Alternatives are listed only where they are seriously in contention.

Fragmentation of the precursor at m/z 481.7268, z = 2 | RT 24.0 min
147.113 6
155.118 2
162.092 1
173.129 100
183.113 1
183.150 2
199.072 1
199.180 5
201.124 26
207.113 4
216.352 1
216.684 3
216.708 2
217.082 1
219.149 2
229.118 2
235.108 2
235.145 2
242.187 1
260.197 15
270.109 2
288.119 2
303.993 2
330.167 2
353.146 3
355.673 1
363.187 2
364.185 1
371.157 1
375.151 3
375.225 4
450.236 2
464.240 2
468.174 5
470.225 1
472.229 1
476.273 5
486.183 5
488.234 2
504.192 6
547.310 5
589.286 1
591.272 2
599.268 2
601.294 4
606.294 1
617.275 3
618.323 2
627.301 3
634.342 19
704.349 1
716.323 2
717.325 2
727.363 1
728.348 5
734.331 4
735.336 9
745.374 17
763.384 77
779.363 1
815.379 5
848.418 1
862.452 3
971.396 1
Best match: FSTYTSEK (good, 90%)
Modifications: none; Chemical formula: C43H63N9O16; Precursor error: -0.2 ppm; Residues the ladder does not order: S6-E7
Marked peaks: [(147.113, "y1"), (363.187, "y3"), (464.240, "y4"), (627.301, "y5"), (728.348, "y6"), (815.379, "y7"), (235.108, "b2"), (355.673, "y6-H2O^2+"), (207.113, "a2")]
Likely also present: TVESATDIK/2 at m/z 482.25, with b2 201.124, y2 260.197, b3 330.167, y3 375.225, y4 476.273, b5 488.234, y5 547.310, b6 589.286, y6 634.342, y7 763.384, y8 862.452

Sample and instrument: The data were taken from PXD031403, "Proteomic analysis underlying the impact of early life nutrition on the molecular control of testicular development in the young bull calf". The sample comes from Bos taurus. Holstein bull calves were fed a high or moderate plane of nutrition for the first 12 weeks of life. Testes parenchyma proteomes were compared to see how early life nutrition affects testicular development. Digestion enzyme: trypsin. Measured on Q Exactive (HCD).